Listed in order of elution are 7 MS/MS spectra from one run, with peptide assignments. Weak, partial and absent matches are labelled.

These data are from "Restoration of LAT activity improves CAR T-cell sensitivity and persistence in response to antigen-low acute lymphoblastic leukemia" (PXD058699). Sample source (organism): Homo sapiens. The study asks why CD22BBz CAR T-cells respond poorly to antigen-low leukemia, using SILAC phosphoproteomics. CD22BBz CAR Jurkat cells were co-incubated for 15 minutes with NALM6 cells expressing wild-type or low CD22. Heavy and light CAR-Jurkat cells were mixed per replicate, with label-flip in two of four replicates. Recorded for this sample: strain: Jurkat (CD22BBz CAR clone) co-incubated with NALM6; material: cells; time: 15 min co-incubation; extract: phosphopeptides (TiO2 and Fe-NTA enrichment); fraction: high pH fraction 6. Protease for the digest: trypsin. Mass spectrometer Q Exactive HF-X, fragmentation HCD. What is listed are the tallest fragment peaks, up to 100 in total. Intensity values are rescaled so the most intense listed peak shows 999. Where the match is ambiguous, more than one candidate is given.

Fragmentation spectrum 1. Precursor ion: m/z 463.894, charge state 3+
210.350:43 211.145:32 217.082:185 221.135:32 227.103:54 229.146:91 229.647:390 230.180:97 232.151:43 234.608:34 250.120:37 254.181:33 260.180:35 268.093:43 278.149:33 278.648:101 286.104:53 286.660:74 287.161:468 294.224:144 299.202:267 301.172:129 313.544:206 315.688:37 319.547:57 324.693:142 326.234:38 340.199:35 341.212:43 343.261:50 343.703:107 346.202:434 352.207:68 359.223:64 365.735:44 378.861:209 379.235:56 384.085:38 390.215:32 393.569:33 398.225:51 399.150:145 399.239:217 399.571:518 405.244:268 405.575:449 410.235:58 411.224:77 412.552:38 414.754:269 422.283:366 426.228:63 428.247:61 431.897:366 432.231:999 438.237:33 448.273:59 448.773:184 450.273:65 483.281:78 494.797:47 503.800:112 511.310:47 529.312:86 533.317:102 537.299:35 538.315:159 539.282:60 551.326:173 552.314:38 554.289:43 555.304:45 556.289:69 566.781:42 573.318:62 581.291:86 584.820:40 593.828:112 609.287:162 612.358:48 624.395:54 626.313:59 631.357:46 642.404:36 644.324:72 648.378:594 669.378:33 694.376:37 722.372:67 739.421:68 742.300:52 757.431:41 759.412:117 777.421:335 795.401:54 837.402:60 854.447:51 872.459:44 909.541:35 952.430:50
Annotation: y(5)+ at 648.38, y(3)+ at 422.28, y(6)+ at 777.42, b(2)+ at 217.08, y(4)+ at 551.33, y(9)-H3PO4++ at 538.32, y(2)+ at 294.22, y(5)++ at 324.69, y(6)-H2O+ at 759.41, y(8)++ at 503.80, y(4)-H2O+ at 533.32, b(6)-H3PO4+ at 644.32, int. PK[Label:2H(4)]E at 359.22, b(3)-H3PO4+ at 286.10, b(6)+ at 742.30, y(8)-H2O++ at 494.80, y(5)-NH3+ at 631.36, int. PK[Label:2H(4)]E-H2O at 341.21, b(3)+ at 384.09, y(5)-H2O++ at 315.69, y(7)+ at 909.54
Best match: SES[Phospho]PK[Label:2H(4)]EPEQLR[Label:13C(6)]
P(correct): 99%
Explained intensity: 24% | Order not fixed by the main ion series: S1-E2, L10-R11

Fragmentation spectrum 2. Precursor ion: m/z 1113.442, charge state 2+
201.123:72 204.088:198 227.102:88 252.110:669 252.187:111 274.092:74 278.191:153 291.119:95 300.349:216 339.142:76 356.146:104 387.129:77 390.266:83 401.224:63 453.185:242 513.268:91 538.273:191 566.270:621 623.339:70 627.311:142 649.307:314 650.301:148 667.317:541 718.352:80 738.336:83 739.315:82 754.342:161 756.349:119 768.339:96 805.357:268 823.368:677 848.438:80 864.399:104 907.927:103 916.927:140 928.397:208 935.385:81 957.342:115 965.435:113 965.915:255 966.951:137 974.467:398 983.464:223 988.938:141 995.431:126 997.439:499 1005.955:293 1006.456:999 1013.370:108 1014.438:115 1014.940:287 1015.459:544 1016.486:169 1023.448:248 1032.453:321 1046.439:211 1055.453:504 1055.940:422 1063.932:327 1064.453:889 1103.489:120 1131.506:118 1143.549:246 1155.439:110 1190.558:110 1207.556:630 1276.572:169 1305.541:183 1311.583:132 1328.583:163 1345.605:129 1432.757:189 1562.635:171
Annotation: precursor-H3PO4++ at 1064.45, b(8)-H3PO4+ at 823.37, b(2)+ at 252.11, y(11)-H3PO4+ at 1207.56, b(5)+ at 566.27, b(6)+ at 667.32, y(9)-H3PO4+ at 997.44, b(6)-H2O+ at 649.31, b(4)+ at 453.19, y(8)+ at 928.40, a(5)+ at 538.27, y(11)+ at 1305.54, y(14)-H3PO4+ at 1562.64, b(7)+ at 754.34, b(6)-NH3+ at 650.30, y(5)+ at 627.31, y(6)+ at 756.35, y(2)+ at 252.19, y(8)-CH4SO+ at 864.40, y(4)+ at 513.27, y(6)-H2O+ at 738.34, y(6)-NH3+ at 739.32, y(16)-H2O++ at 935.39, b(3)+ at 339.14
Best match: HNSNITSS[Phospho]PLS[Phospho]GDENNM[Oxidation]TK[Label:2H(4)]
P(correct): 95%
Explained intensity: 42% | Species: Homo sapiens | Order not fixed by the main ion series: H1-N2, P9-S11, G12-D13, N16-M17, T18-K19

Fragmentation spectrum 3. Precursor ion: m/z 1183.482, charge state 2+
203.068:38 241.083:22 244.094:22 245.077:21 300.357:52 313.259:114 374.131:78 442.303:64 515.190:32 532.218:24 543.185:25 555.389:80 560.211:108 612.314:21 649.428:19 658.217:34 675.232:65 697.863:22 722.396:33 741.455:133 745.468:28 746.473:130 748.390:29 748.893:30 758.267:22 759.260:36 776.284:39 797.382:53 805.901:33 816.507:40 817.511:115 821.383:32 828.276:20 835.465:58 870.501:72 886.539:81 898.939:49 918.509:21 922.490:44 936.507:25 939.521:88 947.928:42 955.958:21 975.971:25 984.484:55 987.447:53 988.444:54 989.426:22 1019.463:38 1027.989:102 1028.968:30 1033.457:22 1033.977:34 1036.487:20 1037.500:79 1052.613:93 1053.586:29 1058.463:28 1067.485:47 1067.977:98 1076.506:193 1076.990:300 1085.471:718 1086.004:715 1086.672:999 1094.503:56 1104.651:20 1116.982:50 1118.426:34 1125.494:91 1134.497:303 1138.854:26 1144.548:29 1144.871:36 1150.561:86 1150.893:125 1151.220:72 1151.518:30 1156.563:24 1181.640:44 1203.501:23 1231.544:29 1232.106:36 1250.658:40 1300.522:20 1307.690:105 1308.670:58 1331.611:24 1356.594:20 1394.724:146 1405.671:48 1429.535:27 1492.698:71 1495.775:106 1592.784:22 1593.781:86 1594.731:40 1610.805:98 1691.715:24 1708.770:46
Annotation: precursor-H3PO4++ at 1134.50, y(19)-H3PO4++ at 1076.99, y(6)+ at 741.46, y(2)+ at 313.26, b(5)+ at 560.21, y(9)-H3PO4+ at 1052.61, y(8)-H3PO4+ at 939.52, y(9)+ at 1150.56, y(4)+ at 555.39, y(8)+ at 1037.50, b(4)+ at 374.13, y(7)+ at 870.50, y(13)-H3PO4+ at 1492.70, b(6)+ at 675.23, y(3)+ at 442.30, y(14)-H3PO4++ at 797.38, y(12)-H3PO4+ at 1405.67, y(15)-H3PO4+ at 1708.77, y(10)-H3PO4+ at 1181.64, y(16)-H3PO4++ at 947.93, b(7)+ at 776.28, y(8)-H2O+ at 1019.46, b(2)+ at 203.07, b(7)-NH3+ at 759.26, b(6)-NH3+ at 658.22, b(5)-NH3+ at 543.19, y(14)+ at 1691.72, a(5)+ at 532.22, b(7)-H2O+ at 758.27, y(18)-H3PO4++ at 1033.46
Best match: DSGNWDTSGS[Phospho]ELS[Phospho]EGELEK[Label:2H(4)]R[Label:13C(6)]
P(correct): 80%
Alternative assignments: DSGNWDTS[Phospho]GSELS[Phospho]EGELEK[Label:2H(4)]R[Label:13C(6)] [15%]
The fragments leave the site open.
Species: Homo sapiens

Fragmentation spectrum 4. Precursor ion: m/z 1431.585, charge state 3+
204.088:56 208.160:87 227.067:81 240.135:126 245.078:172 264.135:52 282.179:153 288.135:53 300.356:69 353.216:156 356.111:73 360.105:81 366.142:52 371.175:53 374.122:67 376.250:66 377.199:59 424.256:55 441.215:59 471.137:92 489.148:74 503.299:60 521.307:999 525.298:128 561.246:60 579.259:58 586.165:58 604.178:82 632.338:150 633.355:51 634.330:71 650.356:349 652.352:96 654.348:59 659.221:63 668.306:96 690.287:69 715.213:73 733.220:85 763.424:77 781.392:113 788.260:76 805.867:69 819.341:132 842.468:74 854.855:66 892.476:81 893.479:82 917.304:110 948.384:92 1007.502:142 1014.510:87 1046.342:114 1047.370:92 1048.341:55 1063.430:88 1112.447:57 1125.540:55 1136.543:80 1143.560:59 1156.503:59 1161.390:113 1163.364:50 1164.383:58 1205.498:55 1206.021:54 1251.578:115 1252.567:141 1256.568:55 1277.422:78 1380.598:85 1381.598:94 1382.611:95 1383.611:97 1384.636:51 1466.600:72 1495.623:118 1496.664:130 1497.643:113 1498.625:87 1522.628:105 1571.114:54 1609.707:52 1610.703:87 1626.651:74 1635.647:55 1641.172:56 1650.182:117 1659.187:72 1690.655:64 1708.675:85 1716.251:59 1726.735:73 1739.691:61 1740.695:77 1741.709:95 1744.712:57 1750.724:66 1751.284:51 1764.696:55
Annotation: y(14)-H3PO4++ at 819.34, b(7)+ at 781.39, b(6)+ at 668.31, y(9)+ at 1014.51, y(2)+ at 208.16, y(7)+ at 842.47, y(15)-H3PO4++ at 854.86, y(10)+ at 1143.56, b(5)-H2O+ at 579.26, y(21)-H3PO4++ at 1112.45, y(10)-H2O+ at 1125.54, y(23)-H3PO4++ at 1205.50, b(3)-H2O+ at 288.14
Best match: FTGYQAIQQQSSSETEGEGGNTADAS[Phospho]S[Phospho]EEEGDR[Label:13C(6)]VEEDGK[Label:2H(4)]
P(correct): 85%
Alternative assignments: another sequence or form [15%]
Explained intensity: 11% | Species: Homo sapiens | Order not fixed by the main ion series: F1-A6, Q8-E29, G31-D32, R33-D37, G38-K39

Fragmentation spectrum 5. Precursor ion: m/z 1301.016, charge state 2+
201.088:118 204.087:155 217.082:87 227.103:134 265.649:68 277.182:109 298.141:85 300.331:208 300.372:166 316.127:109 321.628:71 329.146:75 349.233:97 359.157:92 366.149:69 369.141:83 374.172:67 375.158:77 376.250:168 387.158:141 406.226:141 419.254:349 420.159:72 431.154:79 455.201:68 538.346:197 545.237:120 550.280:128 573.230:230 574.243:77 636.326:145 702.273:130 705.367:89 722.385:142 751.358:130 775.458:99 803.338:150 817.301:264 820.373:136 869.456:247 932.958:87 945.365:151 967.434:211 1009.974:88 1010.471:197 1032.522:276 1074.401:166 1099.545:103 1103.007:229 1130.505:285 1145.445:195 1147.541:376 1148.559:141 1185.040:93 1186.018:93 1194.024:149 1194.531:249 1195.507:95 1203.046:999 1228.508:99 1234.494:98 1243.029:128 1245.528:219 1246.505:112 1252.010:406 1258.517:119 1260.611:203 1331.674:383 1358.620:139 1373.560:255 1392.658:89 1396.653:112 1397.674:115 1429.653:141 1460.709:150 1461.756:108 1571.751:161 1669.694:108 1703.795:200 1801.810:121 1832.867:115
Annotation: precursor-H3PO4++ at 1252.01, y(9)-H3PO4+ at 1130.51, b(7)+ at 817.30, b(12)+ at 1373.56, b(5)+ at 573.23, y(10)-H3PO4+ at 1245.53, y(8)-H3PO4+ at 967.43, y(5)-H3PO4+ at 538.35, b(10)+ at 1145.45, b(9)+ at 1074.40, b(8)+ at 945.37, y(5)+ at 636.33, b(4)+ at 387.16, y(4)-H3PO4+ at 406.23, y(12)-H3PO4+ at 1429.65, y(11)-H3PO4+ at 1358.62, y(7)-H3PO4+ at 820.37, b(6)+ at 702.27, y(6)+ at 751.36, y(15)-H3PO4+ at 1801.81, a(5)+ at 545.24, b(11)+ at 1258.52, b(2)+ at 201.09, y(3)-H3PO4+ at 277.18, a(4)+ at 359.16, b(4)-H2O+ at 369.14, y(3)+ at 375.16, int. QEA at 329.15
Best match: AEGEWEDQEALDYFS[Phospho]DK[Label:2H(4)]ES[Phospho]GK[Label:2H(4)]
P(correct): 95%
Explained intensity: 36% | Species: Homo sapiens | Order not fixed by the main ion series: A1-E2, G3-E4, Y13-S15, K17-E18, S19-K21

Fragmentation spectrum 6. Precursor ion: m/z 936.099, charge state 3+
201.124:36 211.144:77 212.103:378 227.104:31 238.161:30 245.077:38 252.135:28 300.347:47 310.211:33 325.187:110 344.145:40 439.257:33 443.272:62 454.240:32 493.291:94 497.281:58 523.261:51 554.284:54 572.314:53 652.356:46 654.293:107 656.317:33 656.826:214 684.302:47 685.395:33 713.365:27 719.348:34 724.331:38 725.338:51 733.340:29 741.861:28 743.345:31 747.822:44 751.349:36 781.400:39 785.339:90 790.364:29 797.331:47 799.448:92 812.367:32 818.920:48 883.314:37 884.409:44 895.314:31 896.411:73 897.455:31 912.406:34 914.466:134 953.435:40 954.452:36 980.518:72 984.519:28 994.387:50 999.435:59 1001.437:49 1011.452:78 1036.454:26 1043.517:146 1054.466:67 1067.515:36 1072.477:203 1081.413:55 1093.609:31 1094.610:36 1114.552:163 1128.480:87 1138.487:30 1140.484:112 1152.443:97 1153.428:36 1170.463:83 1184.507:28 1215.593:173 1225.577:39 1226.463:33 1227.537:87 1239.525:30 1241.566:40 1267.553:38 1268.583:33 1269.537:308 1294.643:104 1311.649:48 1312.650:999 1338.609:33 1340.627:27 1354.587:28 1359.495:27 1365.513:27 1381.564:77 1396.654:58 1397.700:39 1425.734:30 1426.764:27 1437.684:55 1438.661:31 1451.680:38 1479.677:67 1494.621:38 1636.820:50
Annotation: y(11)+ at 1312.65, int. PN at 212.10, y(11)++ at 656.83, b(11)-H3PO4+ at 1072.48, y(10)+ at 1215.59, y(9)+ at 1114.55, y(8)+ at 1043.52, y(7)+ at 914.47, int. PNL at 325.19, y(11)-H2O+ at 1294.64, b(11)-H2O+ at 1152.44, y(6)+ at 799.45, b(11)+ at 1170.46, int. LP at 211.14, b(13)+ at 1381.56, y(3)+ at 443.27, b(14)-H3PO4+ at 1396.65, b(10)-H2O+ at 1081.41, y(4)+ at 572.31, y(14)+ at 1636.82, b(9)-H2O+ at 994.39, b(10)-H3PO4+ at 1001.44, y(14)++ at 818.92, b(14)+ at 1494.62, int. ED at 245.08, y(5)+ at 685.40, b(8)-H2O+ at 895.31, y(7)-NH3+ at 897.46, y(12)+ at 1425.73, y(12)++ at 713.37
Best match: YPS[Phospho]PPM[Oxidation]GSVSAPNLPTAEDNLEYVR[Label:13C(6)]
P(correct): 90%
Alternative assignments: YPSPPM[Oxidation]GS[Phospho]VSAPNLPTAEDNLEYVR[Label:13C(6)] [5%]
The fragments leave the site open.
Explained intensity: 52% | Species: Homo sapiens | Order not fixed by the main ion series: Y1-A11, P12-N13, Y23-R25

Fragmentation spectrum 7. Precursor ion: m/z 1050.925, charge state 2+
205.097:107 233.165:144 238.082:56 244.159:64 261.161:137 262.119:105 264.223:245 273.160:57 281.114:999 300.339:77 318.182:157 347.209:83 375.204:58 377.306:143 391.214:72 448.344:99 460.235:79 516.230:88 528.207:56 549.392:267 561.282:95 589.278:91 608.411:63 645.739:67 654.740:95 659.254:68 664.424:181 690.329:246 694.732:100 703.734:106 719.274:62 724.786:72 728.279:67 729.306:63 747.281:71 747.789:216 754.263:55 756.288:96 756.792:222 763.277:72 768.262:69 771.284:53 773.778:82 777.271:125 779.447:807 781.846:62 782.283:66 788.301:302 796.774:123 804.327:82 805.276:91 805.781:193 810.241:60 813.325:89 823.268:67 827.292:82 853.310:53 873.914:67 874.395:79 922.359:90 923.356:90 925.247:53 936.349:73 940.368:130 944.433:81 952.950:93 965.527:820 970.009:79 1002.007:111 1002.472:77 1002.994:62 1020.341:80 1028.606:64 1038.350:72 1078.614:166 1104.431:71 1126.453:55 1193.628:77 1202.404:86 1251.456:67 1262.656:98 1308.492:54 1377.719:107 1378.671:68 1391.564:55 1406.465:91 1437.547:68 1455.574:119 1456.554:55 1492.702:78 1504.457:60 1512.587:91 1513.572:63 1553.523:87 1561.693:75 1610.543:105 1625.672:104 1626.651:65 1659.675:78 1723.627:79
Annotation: y(8)+ at 965.53, y(7)+ at 779.45, y(5)+ at 549.39, y(2)+ at 264.22, y(6)+ at 664.42, y(9)+ at 1078.61, y(3)+ at 377.31, y(4)+ at 448.34, y(11)-H3PO4+ at 1262.66, y(13)-H3PO4+ at 1492.70, y(10)+ at 1193.63, b(10)-H3PO4+ at 1038.35, b(8)-H3PO4+ at 810.24, b(6)-H3PO4+ at 528.21
Best match: GTGQS[Phospho]DDS[Phospho]DIWDDTALIK[Label:2H(4)]
P(correct): 75%
Alternative assignments: GT[Phospho]GQSDDS[Phospho]DIWDDTALIK[Label:2H(4)] [25%]
The fragments leave the site open.
Species: Homo sapiens